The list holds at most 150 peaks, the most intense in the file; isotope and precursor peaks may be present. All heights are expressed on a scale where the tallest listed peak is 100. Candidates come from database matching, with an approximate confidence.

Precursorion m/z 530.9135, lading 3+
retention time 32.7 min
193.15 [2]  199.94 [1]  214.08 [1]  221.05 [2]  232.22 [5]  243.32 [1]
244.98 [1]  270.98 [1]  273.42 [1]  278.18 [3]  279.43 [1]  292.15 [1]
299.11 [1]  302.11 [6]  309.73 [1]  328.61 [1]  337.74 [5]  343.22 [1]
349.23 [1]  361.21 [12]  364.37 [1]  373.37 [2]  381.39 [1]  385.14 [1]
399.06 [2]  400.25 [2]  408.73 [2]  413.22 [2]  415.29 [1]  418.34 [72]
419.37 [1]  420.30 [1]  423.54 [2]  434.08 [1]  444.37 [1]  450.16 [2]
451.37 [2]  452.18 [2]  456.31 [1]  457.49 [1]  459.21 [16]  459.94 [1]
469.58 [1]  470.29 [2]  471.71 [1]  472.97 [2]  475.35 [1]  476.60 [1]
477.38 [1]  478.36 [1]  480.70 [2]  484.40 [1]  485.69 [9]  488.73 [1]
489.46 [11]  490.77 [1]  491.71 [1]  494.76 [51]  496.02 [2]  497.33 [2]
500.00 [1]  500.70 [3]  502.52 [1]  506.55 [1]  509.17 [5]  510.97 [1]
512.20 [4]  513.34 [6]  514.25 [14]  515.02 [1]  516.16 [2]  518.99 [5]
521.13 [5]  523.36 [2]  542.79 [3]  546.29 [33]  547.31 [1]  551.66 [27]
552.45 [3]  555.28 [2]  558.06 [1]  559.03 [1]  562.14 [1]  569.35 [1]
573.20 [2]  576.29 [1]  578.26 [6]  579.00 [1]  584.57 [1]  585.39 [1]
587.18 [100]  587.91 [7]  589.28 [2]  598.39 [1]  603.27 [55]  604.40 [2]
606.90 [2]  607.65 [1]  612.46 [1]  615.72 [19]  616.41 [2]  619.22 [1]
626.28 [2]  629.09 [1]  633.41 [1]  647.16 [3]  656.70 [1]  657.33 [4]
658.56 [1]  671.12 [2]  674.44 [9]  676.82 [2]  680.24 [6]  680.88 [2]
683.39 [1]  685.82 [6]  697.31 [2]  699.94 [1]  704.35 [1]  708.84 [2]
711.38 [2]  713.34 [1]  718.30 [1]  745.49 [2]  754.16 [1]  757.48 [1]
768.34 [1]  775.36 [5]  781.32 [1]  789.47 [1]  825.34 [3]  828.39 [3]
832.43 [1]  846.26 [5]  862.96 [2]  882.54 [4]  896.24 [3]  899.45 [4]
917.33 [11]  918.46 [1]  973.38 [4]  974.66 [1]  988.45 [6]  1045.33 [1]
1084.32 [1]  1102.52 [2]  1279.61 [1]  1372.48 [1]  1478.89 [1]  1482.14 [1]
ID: YGPGGGSGAAAAAAGADGGR
Confidence: 90%
PTMs: none | Calculated monoisotopic mass: 1589.7182 Da | Mass error: +0.3 ppm | Bonds covered: 7 of 19 | Source protein: Major ampullate spidroin 3B variant 1 (MaSp3B1, A0A8X6QY90) | Protein positions: 470-489 | Protein's organism: Nephila pilipes | Measured neutral mass: 1589.719 Da | Termini: one end was not made by the enzyme | Order not fixed by the main ion series: Y1-G2, P3-G6, S7-A10, A14-G18, G19-R20
Fragment assignments:
- 232.22: y2
- 603.27: y7
- 302.11: y7 2+
- 674.44: y8
- 337.74: y8 2+
- 408.73: y10 2+
- 1102.52: y14
- 551.66: y14 2+
- 685.82: y18 2+
- 221.05: b2
- 489.46: b6
- 775.36: b10
- 846.26: b11
- 917.33: b12
- 459.21: b12 2+
- 988.45: b13
- 494.76: b13 2+
- 680.24: b18 2+
- 514.25: y6-H2O
- 657.33: y8-NH3
- 542.79: y14-H2O 2+
- 828.39: b11-H2O
- 899.45: b12-H2O
- 485.69: b13-H2O 2+
- 604.40: y7 isotope
- 918.46: b12 isotope

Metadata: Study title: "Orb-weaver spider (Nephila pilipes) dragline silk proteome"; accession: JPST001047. This one is from Nephila pilipes. The sample: material: dragline silk. Proteolysis was carried out with trypsin. Data were collected on LTQ Orbitrap. Low-resolution MS/MS; allow 0.5 m/z on fragment masses.